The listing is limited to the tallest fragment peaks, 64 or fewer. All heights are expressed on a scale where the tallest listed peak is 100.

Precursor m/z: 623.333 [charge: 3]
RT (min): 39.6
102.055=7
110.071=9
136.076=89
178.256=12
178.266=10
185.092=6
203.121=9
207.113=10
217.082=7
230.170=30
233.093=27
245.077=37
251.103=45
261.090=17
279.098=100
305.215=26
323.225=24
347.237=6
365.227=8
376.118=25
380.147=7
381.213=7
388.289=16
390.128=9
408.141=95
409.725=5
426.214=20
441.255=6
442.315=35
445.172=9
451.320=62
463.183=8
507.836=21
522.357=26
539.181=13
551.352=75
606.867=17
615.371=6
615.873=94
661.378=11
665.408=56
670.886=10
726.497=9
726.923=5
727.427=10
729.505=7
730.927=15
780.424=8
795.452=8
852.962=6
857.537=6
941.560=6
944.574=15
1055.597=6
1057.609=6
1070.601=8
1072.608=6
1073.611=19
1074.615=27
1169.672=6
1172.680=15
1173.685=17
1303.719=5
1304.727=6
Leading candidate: YDEMVESMK[TMTpro]K[TMTpro] 99%
Modified residues: a TMTpro tag on K9 and a TMTpro tag on K10
Theoretical neutral mass: 1866.9717 Da
Backbone bonds with an ion: 9 of 9
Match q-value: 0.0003
From protein: 14-3-3 protein epsilon (Ywhae, P62259)
Residues: 20-29
Species: Mus musculus
Observed mass: 1866.977 Da
Order not shown by the fragments: none
Identified fragments:
102.055=7 (E immonium)
110.071=9 (n/a)
136.076=89 (Y immonium)
178.256=12 (n/a)
178.266=10 (n/a)
185.092=6 (n/a)
203.121=9 (n/a)
207.113=10 (n/a)
217.082=7 (ES internal)
230.170=30 (n/a)
233.093=27 (n/a)
245.077=37 (DE internal)
251.103=45 (a2)
261.090=17 (b2-H2O)
279.098=100 (b2)
305.215=26 (cleaved tag)
323.225=24 (n/a)
347.237=6 (n/a)
365.227=8 (n/a)
376.118=25 (DEM internal)
380.147=7 (a3)
381.213=7 (n/a)
388.289=16 (n/a)
390.128=9 (b3-H2O)
408.141=95 (b3)
409.725=5 (n/a)
426.214=20 (n/a)
441.255=6 (n/a)
442.315=35 (y2++)
445.172=9 (n/a)
451.320=62 (y1)
463.183=8 (n/a)
507.836=21 (y3++)
522.357=26 (n/a)
539.181=13 (b4)
551.352=75 (y4++)
606.867=17 (y5-H2O++)
615.371=6 (n/a)
615.873=94 (y5++)
661.378=11 (n/a)
665.408=56 (y6++)
670.886=10 (n/a)
726.497=9 (n/a)
726.923=5 (n/a)
727.427=10 (n/a)
729.505=7 (n/a)
730.927=15 (y7++)
780.424=8 (ESMK[TMTpro] internal)
795.452=8 (y8++)
852.962=6 (y9++)
857.537=6 (n/a)
941.560=6 (n/a)
944.574=15 (n/a)
1055.597=6 (n/a)
1057.609=6 (n/a)
1070.601=8 (n/a)
1072.608=6 (n/a)
1073.611=19 (n/a)
1074.615=27 (n/a)
1169.672=6 (n/a)
1172.680=15 (n/a)
1173.685=17 (n/a)
1303.719=5 (n/a)
1304.727=6 (n/a)

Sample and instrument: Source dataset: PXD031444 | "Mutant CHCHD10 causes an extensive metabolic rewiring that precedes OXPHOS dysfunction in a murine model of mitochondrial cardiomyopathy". This sample is of Mus musculus origin. Sample details: material: heart. The proteins had been digested by trypsin. Instrument and fragmentation method: Orbitrap Fusion Lumos, HCD.